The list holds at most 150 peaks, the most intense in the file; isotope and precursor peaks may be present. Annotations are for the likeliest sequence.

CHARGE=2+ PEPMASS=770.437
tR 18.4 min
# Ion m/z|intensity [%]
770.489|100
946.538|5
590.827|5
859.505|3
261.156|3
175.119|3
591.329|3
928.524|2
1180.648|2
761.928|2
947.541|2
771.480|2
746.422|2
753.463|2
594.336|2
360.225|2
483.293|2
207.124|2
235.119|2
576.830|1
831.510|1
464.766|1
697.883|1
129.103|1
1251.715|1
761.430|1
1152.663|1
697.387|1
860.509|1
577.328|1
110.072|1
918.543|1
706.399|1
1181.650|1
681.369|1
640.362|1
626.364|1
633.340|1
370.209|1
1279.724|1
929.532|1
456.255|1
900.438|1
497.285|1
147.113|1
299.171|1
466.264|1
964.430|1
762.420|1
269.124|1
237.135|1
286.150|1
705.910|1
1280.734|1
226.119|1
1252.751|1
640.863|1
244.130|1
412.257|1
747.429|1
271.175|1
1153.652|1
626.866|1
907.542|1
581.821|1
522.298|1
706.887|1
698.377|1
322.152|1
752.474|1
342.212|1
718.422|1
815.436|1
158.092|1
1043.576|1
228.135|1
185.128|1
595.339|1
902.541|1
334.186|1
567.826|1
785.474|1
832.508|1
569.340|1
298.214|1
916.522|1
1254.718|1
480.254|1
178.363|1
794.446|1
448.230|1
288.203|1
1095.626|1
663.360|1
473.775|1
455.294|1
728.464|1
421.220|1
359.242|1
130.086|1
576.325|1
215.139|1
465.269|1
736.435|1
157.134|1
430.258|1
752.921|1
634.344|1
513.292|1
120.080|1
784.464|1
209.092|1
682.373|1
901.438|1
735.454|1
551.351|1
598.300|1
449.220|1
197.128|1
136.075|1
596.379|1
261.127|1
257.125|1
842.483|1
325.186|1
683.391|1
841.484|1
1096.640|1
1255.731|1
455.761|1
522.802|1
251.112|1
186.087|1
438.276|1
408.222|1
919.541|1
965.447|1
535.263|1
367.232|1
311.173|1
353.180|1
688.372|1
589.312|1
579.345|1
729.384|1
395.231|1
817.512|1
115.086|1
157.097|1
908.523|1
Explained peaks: y1 147.113 | y2 261.156 | y3 360.225 | y4 497.285 | y5 594.336 | y6 681.369 | y7 794.446 | y8 907.542 | y11 1254.718 | y12²⁺ 705.910 | b2 286.150 | b5 633.340 | b6 746.422 | b7 859.505 | b7²⁺ 430.258 | b8 946.538 | b8²⁺ 473.775 | b9 1043.576 | b9²⁺ 522.298 | b10 1180.648 | b10²⁺ 590.827 | b11 1279.724 | b11²⁺ 640.362 | b12²⁺ 697.387 | y1-H2O 129.103 | y1-NH3 130.086 | y2-NH3 244.130 | y3-H2O 342.212 | y4-NH3 480.254 | y6-H2O 663.360 | b2-NH3 269.124 | b6-NH3 729.384 | b7-H2O 841.484 | b7-NH3 842.483 | b8-H2O 928.524 | b8-H2O²⁺ 464.766 | b9-H2O²⁺ 513.292 | b10-H2O²⁺ 581.821 | b12-H2O²⁺ 688.372 | a6 718.422 | a7 831.510 | a8 918.543 | a11 1251.715 | precursor-H2O²⁺ 761.430 | precursor-NH3²⁺ 761.928 | internal-PH-CO 207.124 | internal-PH 235.119 | internal-HV 237.135 | internal-SPH 322.152 | internal-PHV 334.186 | internal-SPHV 421.220 | internal-PHVN 448.230 | Imm-H 110.072 | Imm-F 120.080 | b8-H2O²⁺ M+1 465.269 | b9²⁺ M+1 522.802 | b10²⁺ M+1 591.329 | y5 M+1 595.339 | b5 M+1 634.344 | b11²⁺ M+1 640.863 | y6 M+1 682.373 | b12²⁺ M+1 697.883 | b6 M+1 747.429 | a7 M+1 832.508 | b7 M+1 860.509 | a8 M+1 919.541 | b8-H2O M+1 929.532 | b8 M+1 947.541 | b10 M+1 1181.650 | y11 M+1 1255.731 | b11 M+1 1280.734
Candidate peptides: {"ERFTVLISPHVNK": 0.99}
Backbone bonds with an ion: 10 of 12; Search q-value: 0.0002; Residues whose order the peaks leave open: F3-V5

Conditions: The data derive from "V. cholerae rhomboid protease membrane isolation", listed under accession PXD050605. Taxonomy: Vibrio cholerae O1 biovar El Tor str. N16961. Conditions of this sample: strain: N16961; material: membrane fraction; fraction: gel band 10. For digestion, trypsin was used. MS/MS acquired on Orbitrap Fusion Lumos.